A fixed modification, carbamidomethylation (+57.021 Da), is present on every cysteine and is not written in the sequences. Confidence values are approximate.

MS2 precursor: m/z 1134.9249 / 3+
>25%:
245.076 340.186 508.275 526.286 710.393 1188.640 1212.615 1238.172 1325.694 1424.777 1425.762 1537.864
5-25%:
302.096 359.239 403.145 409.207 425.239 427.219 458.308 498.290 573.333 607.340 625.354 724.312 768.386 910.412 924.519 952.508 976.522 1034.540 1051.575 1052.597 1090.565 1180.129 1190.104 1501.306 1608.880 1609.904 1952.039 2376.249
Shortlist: {"DEGTPLESVVPVLDTNQALVLCQTLHDVALR": "almost certain"}
Mods: only the fixed ones; Mass error: +0.8 ppm; Share of listed intensity explained: 78%; Cleavages seen: 18 of 30; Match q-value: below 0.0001; Taxon: Phaeodactylum tricornutum
Matched peaks: 245.08: b2 | 302.10: b3 | 340.19: int PLE | 359.24: y3 | 403.15: b4 | 425.24: int PVLD | 427.22: int PLES | 458.31: y4 | 526.29: int PLESV | 573.33: y5 | 625.35: int PLESVV | 710.39: y6 | 724.31: b7-H2O | 910.41: b9-H2O | 924.52: y8 | 976.52: y17++ | 1052.60: y9 | 1090.57: y19++ | 1180.13: y21-NH3++ | 1188.64: y21++ | 1212.62: y10 | 1238.17: y22++ | 1325.69: y11 | 1424.78: y12 | 1537.86: y13 | 1608.88: y14 | 1952.04: y17 | 2376.25: y21

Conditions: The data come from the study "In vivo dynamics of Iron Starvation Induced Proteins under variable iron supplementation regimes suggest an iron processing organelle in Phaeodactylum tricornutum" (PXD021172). The sample comes from Phaeodactylum tricornutum. Digestion of the proteins employed trypsin. What were the spectra measured on? Q Exactive Plus.